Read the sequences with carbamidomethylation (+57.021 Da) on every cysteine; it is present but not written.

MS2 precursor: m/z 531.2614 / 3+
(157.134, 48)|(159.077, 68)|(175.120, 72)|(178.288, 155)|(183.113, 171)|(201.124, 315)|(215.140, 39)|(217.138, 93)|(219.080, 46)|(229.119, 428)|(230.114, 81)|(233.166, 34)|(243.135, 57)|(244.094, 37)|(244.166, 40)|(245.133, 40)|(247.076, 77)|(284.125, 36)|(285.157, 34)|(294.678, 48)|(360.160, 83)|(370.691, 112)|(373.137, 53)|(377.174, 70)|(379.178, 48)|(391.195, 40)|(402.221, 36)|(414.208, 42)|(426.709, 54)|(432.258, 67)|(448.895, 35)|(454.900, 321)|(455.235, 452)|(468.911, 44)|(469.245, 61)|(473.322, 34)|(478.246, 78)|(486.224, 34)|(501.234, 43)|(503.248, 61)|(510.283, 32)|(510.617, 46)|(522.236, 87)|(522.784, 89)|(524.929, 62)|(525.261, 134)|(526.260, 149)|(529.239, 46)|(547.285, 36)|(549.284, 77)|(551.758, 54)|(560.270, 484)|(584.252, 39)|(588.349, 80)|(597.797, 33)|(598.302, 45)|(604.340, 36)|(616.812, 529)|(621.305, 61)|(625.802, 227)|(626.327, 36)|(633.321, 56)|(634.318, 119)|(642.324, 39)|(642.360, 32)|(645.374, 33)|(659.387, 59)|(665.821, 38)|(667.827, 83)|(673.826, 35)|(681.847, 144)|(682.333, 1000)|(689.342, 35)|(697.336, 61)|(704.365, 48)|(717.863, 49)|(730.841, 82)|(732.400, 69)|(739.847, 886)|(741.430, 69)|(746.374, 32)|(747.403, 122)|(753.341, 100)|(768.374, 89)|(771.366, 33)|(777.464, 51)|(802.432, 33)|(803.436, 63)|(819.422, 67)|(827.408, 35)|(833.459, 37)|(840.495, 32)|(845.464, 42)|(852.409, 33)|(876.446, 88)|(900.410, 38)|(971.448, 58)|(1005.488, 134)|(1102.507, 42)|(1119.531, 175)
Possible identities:
  LDMLNEELSDKER | 99%
Modified residues: none | Formula: C65H110N18O26S | Theoretical neutral mass: 1590.7559 Da | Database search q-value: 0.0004 | Protein match: Chaperone protein ClpB (clpB, P63285) | Location: 441-453 | Stretches of unproven order: K11-E12
Peak labels: 175.120: y1, 201.124: a2, 215.140: int EL-CO, 217.138: int ML-CO, 219.080: int DM-CO, 229.119: b2, 243.135: int EL, 244.094: int NE, 245.133: int ML, 247.076: int DM, 360.160: b3, 373.137: int NEE, 432.258: y3, 455.235: b4-H2O, 486.224: int LNEE, 503.248: y8²⁺, 525.261: parent-H2O³⁺, 547.285: y4, 551.758: y9-NH3²⁺, 560.270: y9²⁺, 616.812: y10²⁺, 634.318: y5, 682.333: y11²⁺, 730.841: y12-H2O²⁺, 739.847: y12²⁺, 747.403: y6, 876.446: y7, 1005.488: y8, 1102.507: y9-NH3, 1119.531: y9

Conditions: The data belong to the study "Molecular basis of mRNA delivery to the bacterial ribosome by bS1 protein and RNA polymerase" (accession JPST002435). The material is from Escherichia coli. The sample: fraction: peptide SEC fraction 11. The enzyme used for digestion was trypsin. Recorded with HCD fragmentation (instrument: Orbitrap Fusion Lumos).